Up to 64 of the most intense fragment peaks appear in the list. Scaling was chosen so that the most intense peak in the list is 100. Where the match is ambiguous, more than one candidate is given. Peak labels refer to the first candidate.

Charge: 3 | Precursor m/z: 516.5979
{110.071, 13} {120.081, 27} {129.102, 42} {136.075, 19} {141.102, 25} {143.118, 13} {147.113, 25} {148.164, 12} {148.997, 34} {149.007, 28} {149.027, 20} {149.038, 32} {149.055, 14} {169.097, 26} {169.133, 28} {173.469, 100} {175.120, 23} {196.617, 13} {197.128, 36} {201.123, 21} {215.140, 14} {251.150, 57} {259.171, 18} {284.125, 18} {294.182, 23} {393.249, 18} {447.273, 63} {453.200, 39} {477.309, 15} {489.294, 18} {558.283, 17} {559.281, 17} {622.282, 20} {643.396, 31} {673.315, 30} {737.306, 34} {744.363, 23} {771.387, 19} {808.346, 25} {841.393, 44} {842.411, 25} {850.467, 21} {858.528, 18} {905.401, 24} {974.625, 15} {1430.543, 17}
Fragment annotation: y1 +R 175.120; y4 +WM[+15.9949]N 622.282; y5 +D 737.306; y6 +A 808.346; y7 +P 905.401; y7^2+ 453.200; b2 +LH 251.150; b4 +PV 447.273; b6 +PV 643.396; y4-CH4SO 558.283; int PAD 284.125; int PVP 294.182; int PVPV 393.249; Imm-H 110.071
Best match: LHPVPVPADWM[+15.9949]NR
Probability correct: 0.99
Elemental formula: C70H106N20O18S
Calculated mass: 1546.7715 Da
Matched intensity: 33%
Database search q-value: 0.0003
From protein: Neurogenic locus notch homolog protein 2 (NOTCH2, Q04721)
Organism: Homo sapiens

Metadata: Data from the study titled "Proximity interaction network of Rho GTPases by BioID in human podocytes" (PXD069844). The sample analysed here came from Homo sapiens. Experimental condition: material: immortalized podocytes, streptavidin pulldown. Digestion: trypsin. Instrument = Orbitrap Fusion.